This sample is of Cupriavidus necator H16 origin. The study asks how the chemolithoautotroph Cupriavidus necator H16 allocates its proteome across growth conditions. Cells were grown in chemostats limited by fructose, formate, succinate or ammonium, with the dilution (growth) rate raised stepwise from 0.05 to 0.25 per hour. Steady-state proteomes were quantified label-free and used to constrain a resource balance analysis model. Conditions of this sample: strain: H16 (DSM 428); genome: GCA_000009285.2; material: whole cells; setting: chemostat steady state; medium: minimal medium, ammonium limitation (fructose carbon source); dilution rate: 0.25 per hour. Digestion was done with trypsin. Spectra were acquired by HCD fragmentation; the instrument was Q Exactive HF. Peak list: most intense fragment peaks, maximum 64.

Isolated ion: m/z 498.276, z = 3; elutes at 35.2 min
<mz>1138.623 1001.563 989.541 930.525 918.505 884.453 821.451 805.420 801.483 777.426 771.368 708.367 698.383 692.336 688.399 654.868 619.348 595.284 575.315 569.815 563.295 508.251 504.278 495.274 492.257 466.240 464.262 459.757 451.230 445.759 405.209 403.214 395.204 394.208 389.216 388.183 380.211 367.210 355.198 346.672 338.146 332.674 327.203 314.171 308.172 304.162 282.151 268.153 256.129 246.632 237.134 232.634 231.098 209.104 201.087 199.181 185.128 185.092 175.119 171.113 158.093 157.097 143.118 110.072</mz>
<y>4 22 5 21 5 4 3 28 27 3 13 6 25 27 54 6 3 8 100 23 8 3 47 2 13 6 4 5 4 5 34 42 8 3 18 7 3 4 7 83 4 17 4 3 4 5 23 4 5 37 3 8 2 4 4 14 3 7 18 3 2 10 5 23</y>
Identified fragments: 175.119 -> y1 +R, 304.162 -> y2 +E, 405.209 -> y3 +T, 504.278 -> y4 +V, 575.315 -> y5 +A, 688.399 -> y6 +L, 801.483 -> y7 +L, 930.525 -> y8 +E, 1001.563 -> y9 +A, 1138.623 -> y10 +H, 569.815 -> y10++, 619.348 -> y11++ +V, 654.868 -> y12++ +A, 698.383 -> y13++ +S, 185.092 -> b2 +PS, 256.129 -> b3 +A, 355.198 -> b4 +V, 492.257 -> b5 +H, 246.632 -> b5++, 563.295 -> b6 +A, 282.151 -> b6++, 692.336 -> b7 +E, 346.672 -> b7++, 805.420 -> b8 +L, 403.214 -> b8++, 918.505 -> b9 +L, 459.757 -> b9++, 989.541 -> b10 +A, 495.274 -> b10++, 158.093 -> y1-NH3, 388.183 -> y3-NH3, 394.208 -> b8-H2O++, 157.097 -> a2, 327.203 -> a4, 464.262 -> a5, 777.426 -> a8, 143.118 -> AV-CO internal, 171.113 -> AV internal, 185.128 -> LA internal, 201.087 -> AE internal, 209.104 -> HA internal, 231.098 -> TE internal, 237.134 -> VH internal, 308.172 -> AVH internal, 314.171 -> AEL internal, 338.146 -> HAE internal, 395.204 -> SAVH internal, 451.230 -> HAEL internal, 110.072 -> immonium H
Rank 1: PSAVHAELLAVTER, 99%
Elemental formula: C65H109N19O21 | Calculated monoisotopic mass: 1491.8045 Da | Protein match: Phosphogluconate dehydratase (edd1, Q0KCF2) | Location: 2-15 | Protein's organism: Cupriavidus necator | Residues the ladder does not order: none